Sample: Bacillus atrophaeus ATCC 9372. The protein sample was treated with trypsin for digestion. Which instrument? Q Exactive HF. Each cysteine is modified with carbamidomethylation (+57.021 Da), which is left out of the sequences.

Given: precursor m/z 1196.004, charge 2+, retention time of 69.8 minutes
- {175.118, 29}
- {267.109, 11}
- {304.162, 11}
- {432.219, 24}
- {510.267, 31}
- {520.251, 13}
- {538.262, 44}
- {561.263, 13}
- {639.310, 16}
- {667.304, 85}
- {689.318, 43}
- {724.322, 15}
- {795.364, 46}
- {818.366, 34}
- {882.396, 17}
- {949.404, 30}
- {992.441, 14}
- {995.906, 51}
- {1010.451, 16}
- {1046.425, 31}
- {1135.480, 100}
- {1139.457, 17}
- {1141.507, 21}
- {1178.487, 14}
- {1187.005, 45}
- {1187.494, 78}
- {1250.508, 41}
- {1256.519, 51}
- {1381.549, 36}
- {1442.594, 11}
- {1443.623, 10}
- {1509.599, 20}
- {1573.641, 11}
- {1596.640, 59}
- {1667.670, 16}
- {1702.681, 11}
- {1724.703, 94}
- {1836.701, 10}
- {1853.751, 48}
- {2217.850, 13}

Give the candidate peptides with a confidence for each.
- IGETHEGASQMDWMEQEQER [0.99]

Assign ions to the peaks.
y8 (1135.48); y14 (1724.70); b6 (667.30); precursor-17^2+ (1187.49); y12 (1596.64); y16^2+ (995.91); b12 (1256.52); y15 (1853.75); b8 (795.36); precursor-18^2+ (1187.01); b5 (538.26); y5 (689.32); y9 (1250.51); y10 (1381.55); y6 (818.37); a5 (510.27); y17^2+ (1046.43); y7 (949.40); y1 (175.12); y3 (432.22); b11 (1141.51); y11 (1509.60); y19^2+ (1139.46); b9 (882.40); y13 (1667.67); b10 (1010.45); a6 (639.31); b7 (724.32); b10-18 (992.44); b5-18 (520.25); y4 (561.26); b15 (1702.68); b13 (1442.59); b14 (1573.64); y2 (304.16); int HE (267.11); y15-17 (1836.70)

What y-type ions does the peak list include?
y1, y2, y3, y4, y5, y6, y7, y8, y9, y10, y11, y12, y13, y14, y15, y16, y17 and y19.

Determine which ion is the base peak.
At m/z 1135.480 the ion is y8, which denotes the last 8 residues (WMEQEQER), charge 1+.

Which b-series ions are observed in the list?
b5, b6, b7, b8, b9, b10, b11, b12, b13, b14 and b15.

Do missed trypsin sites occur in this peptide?
Zero missed sites.